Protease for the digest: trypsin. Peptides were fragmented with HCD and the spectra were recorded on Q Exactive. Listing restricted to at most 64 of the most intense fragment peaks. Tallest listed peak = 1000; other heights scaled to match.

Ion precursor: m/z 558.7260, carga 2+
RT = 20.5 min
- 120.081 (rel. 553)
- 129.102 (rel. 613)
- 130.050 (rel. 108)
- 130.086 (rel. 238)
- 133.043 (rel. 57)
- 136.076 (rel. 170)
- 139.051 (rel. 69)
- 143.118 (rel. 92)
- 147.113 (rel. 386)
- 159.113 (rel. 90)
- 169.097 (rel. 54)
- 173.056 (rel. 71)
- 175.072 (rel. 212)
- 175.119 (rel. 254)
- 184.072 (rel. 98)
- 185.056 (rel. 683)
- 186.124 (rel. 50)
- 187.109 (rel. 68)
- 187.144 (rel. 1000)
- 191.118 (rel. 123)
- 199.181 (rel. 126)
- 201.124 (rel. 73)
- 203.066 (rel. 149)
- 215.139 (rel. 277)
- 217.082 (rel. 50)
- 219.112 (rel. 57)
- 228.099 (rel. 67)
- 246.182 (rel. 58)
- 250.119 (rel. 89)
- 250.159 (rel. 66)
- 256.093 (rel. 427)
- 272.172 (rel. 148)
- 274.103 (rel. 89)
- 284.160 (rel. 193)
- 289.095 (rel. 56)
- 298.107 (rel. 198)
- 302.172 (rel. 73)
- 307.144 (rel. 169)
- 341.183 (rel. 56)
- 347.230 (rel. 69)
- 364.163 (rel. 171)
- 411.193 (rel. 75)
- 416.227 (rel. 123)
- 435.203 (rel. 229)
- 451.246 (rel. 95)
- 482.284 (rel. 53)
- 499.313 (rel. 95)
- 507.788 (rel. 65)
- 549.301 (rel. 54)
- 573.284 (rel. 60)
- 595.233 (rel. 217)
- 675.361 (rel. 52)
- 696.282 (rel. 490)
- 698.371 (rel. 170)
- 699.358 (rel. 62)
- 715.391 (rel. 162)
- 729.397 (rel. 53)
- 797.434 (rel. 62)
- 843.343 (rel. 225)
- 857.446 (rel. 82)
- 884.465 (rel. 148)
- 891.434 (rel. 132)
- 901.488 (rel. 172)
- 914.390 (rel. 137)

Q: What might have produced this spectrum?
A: DSAFTC[Carbamidomethyl]AGC[Carbamidomethyl]K
Reliability: 99%

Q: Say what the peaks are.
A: 120.081 F immonium; 129.102 y1-H2O; 130.086 y1-NH3; 133.043 C(cam) immonium; 147.113 y1; 175.072 a2; 185.056 b2-H2O; 191.118 internal AF-CO; 203.066 b2; 219.112 internal AF; 256.093 b3-H2O; 274.103 b3; 289.095 internal C[Carbamidomethyl]AG; 307.144 y2; 364.163 y3; 435.203 y4; 595.233 y5; 696.282 y6; 843.343 y7; 914.390 y8

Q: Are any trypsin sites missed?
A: There are none.

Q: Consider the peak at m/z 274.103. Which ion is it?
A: That peak, m/z 274.103, is b3: the first 3 residues (DSA), charge 1+.

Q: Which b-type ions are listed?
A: b2 and b3.